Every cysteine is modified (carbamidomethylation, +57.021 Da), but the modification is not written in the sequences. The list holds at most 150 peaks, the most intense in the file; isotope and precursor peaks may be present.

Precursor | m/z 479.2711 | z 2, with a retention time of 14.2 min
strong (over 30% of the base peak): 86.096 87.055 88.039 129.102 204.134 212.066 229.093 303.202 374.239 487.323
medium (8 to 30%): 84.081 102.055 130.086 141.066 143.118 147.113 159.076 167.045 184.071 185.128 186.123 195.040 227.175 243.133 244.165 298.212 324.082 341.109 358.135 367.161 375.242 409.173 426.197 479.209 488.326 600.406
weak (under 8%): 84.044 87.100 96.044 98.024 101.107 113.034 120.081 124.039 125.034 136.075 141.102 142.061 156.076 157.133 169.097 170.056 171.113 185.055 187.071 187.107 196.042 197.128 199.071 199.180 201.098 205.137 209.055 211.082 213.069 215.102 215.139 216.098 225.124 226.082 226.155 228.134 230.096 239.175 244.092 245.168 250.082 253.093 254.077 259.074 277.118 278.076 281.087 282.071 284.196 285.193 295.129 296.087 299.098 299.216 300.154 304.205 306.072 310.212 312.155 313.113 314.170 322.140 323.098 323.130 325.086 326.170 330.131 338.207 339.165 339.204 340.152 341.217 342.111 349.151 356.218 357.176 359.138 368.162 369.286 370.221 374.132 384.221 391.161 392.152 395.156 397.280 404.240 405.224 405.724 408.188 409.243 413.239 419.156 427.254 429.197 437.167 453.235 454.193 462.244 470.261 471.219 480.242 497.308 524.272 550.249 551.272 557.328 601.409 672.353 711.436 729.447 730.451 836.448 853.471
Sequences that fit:
1) NNELIAVGK - 0.99
PTMs: none | Chemical formula: C41H72N12O14 | Calculated monoisotopic mass: 956.5291 Da | Precursor mass error: -1.5 ppm | Share of listed intensity explained: 68% | Bond coverage: 7 of 8 | Organism: Homo sapiens | Neutral mass: 956.528 Da | Order not fixed by the main ion series: none
Labelled peaks:
* 204.134 = y2
* 374.239 = y4
* 303.202 = y3
* 86.096 = imm. L/I
* 487.323 = y5
* 87.055 = a1
* 212.066 = b2-NH3
* 229.093 = b2
* 129.102 = y1-H2O
* 244.165 = y5^2
* 147.113 = y1
* 600.406 = y6
* 341.109 = b3-NH3
* 186.123 = y2-H2O
* 84.081 = imm. K-NH3
* 358.135 = b3
* 298.212 = internal LIA
* 102.055 = imm. E
* 375.242 = y4 isotope
* 130.086 = y1-NH3
* 488.326 = y5 isotope
* 227.175 = internal LI
* 185.128 = internal IA
* 243.133 = internal EL
* 143.118 = internal AV-CO
* 356.218 = internal ELI
* 187.107 = y2-NH3
* 199.180 = internal LI-CO
* 427.254 = internal ELIA
* 601.409 = y6 isotope
* 338.207 = internal ELI-H2O
* 84.044 = imm. E-H2O
* 205.137 = y2 isotope
* 304.205 = y3 isotope
* 244.092 = internal NE
* 357.176 = internal NEL
* 201.098 = a2
* 729.447 = y7
* 226.082 = internal NE-H2O
* 215.139 = internal EL-CO
* 454.193 = b4-NH3
* 216.098 = internal NE-CO
* 171.113 = internal AV
* 341.217 = internal IAVG
* 711.436 = y7-H2O
* 284.196 = internal IAV
* 342.111 = b3-NH3 isotope
* 157.133 = internal IA-CO
* 471.219 = b4
* 299.216 = internal LIA isotope
* 101.107 = imm. K
* 211.082 = b2-H2O
* 359.138 = b3 isotope
* 228.134 = internal AVG
* 87.100 = imm. L/I isotope
* 230.096 = b2 isotope
* 339.165 = internal NEL-H2O
* 213.069 = b2-NH3 isotope
* 397.280 = internal LIAV
* 730.451 = y7 isotope
* 470.261 = prec-H2O^2
* 285.193 = y3-H2O
* 225.124 = internal EL-H2O

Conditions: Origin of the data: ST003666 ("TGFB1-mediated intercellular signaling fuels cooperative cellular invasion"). Species of origin: Homo sapiens. Conditioned media from leader and follower cultures; label-free LC-MS/MS proteomics on Orbitrap Fusion Lumos, searched against human UniProtKB/Swiss-Prot. The sample: material: conditioned medium; strain: follower subpopulation. Digest: trypsin. Note that the data were acquired on Thermo Orbitrap Fusion Lumos Tribrid with HCD fragmentation.